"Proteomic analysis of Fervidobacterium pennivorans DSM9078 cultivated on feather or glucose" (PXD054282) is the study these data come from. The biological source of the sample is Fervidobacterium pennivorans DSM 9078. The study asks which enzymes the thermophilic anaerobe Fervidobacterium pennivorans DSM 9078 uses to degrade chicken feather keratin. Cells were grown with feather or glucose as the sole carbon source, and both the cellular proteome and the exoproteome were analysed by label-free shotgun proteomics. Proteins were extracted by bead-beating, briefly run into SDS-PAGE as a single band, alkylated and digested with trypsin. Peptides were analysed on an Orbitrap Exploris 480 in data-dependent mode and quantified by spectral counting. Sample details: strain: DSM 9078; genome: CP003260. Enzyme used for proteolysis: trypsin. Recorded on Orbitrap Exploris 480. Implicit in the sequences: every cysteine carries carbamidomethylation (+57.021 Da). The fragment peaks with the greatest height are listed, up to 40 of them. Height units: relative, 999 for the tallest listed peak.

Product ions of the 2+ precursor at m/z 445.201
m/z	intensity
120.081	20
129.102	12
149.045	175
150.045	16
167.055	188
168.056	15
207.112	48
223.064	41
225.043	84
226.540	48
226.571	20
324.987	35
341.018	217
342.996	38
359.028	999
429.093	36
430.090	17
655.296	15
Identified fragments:
655.296	y5
129.102	y1-H2O
207.112	a2
120.081	Imm-F
Candidate peptides:
1) SFEESYK, 60%
Observed mass: 888.387 Da